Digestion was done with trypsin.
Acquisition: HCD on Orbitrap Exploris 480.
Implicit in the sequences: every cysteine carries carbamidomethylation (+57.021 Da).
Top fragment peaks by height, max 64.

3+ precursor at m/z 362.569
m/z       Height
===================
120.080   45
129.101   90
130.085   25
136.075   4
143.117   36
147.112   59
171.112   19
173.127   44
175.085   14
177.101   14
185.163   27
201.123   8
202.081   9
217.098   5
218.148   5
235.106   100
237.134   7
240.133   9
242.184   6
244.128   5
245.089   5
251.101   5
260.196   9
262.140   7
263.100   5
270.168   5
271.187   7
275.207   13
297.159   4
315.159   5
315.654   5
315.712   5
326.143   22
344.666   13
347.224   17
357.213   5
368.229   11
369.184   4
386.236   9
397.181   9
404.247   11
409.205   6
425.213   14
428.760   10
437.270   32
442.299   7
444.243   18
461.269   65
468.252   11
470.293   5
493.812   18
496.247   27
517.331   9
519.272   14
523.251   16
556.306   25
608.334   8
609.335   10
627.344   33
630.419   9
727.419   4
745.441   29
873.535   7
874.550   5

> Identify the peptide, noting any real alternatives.
VIKDILEKK [0.99]

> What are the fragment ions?
129.101 y1-18 | 130.085 y1-17 | 147.112 y1 | 185.163 a2 | 275.207 y2 | 315.712 y5^2 | 357.213 internal IKD | 386.236 y3-18 | 404.247 y3 | 428.760 y7-17^2 | 437.270 y7^2 | 470.293 b8^2 | 493.812 y8^2 | 517.331 y4 | 630.419 y5 | 745.441 y6 | 873.535 y7

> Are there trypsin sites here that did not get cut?
2: after K3 and K8.

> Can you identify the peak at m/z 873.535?
That peak, m/z 873.535, is y7: the last 7 residues (KDILEKK), charge 1+.